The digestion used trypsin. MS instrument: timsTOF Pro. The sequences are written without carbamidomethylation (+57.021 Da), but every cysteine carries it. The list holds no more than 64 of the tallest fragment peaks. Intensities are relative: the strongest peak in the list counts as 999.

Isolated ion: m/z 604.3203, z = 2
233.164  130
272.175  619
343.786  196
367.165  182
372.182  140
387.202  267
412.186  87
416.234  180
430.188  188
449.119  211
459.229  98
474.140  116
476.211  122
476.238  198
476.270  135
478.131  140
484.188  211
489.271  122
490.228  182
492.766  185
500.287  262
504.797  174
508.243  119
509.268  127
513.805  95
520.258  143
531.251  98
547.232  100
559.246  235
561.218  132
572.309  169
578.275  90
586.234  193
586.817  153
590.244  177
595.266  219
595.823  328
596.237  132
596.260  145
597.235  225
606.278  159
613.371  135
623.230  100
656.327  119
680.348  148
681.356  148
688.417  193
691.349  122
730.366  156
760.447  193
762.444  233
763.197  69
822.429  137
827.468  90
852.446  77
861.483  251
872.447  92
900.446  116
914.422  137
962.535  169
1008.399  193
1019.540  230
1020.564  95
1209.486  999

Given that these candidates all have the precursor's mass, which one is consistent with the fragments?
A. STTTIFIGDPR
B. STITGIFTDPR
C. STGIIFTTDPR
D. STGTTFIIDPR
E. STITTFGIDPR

STGTTFIIDPR, candidate D.

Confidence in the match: 99%
Explained peaks:
272.175,y(2)
387.202,y(3)
500.287,y(4)
613.371,y(5)
760.447,y(6)
861.483,y(7)
962.535,y(8)
1019.540,y(9)
595.266,b(6)
430.188,b(5)-H2O
489.271,int(FIID)